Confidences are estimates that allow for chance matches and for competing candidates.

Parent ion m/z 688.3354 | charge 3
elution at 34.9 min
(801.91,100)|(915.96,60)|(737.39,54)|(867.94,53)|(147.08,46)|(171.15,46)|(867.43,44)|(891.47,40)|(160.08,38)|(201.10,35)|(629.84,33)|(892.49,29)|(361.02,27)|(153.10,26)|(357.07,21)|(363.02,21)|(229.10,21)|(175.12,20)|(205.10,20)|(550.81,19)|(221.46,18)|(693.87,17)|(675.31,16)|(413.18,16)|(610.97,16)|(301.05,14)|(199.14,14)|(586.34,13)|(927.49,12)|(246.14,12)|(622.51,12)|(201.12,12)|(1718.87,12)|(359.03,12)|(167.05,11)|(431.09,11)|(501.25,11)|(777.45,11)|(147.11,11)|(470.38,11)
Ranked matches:
1. MTPMESQSAGVTGRPVTGTR [strong, 90%]
Elemental formula: C83H143N27O30S2 | Monoisotopic mass: 2061.9936 Da | Precursor mass error: -4.4 ppm | Intensity explained: 39% | From protein: Uncharacterized protein (NITMOv2_3974, A0A0K2GHC0) | Protein positions: 1-20
Fragment annotation: 175.12 = y1 | 205.10 = a2 | 550.81 = y11^2 | 586.34 = y12^2 | 610.97 = y18^3 | 629.84 = y13^2 | 693.87 = y14^2 | 737.39 = y15^2 | 801.91 = y16^2 | 867.43 = y17^2 | 915.96 = y18^2

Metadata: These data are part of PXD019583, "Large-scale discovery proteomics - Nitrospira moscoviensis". Sampled organism(s): Nitrospira moscoviensis. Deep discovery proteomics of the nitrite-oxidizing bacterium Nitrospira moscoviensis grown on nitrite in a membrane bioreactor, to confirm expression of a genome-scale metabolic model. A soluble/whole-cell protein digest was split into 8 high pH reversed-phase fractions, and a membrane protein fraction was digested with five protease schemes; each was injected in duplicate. Conditions of this sample: run type: fraction series; strain: M-1; genome: NZ_CP011801.1; material: cells; medium: NOB mineral salts medium with nitrite; setting: membrane bioreactor, steady state; extract: soluble protein fraction, high pH reversed-phase fractionated; fraction: high pH fraction 8. Enzyme: trypsin. Spectra from Q Exactive.